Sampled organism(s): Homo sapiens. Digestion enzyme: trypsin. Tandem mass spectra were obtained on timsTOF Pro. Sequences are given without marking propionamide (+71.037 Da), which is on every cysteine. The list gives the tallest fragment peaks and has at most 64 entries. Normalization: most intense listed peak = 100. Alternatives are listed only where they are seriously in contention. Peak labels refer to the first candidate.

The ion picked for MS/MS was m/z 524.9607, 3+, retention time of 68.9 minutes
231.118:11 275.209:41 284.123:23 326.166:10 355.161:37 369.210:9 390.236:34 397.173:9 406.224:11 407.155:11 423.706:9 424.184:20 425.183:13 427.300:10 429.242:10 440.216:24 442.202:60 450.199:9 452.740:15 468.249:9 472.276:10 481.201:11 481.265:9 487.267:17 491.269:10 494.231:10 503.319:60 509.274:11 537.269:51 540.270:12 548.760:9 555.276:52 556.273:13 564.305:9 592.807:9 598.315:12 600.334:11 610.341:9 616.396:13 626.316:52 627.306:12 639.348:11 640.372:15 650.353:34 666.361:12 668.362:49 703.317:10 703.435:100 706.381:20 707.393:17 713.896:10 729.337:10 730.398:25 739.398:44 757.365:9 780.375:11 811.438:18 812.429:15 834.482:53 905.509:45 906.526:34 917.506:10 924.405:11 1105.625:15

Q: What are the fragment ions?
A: y2 at 275.209, y3 at 390.236, y4 at 503.319, y5 at 616.396, y6 at 703.435, y7 at 834.482, y8 at 905.509, y10 at 1105.625, y14 2+ at 730.398, y14 3+ at 487.267, b5 at 468.249, b6 at 555.276, b7 at 668.362, b8 at 739.398, b14 2+ at 713.896, b6-H2O at 537.269, b7-H2O at 650.353, a7 at 640.372, internal PEG at 284.123, internal PEGA at 355.161

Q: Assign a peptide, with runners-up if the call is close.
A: IPEGASLAMSLIDKK
Estimated confidence: 0.99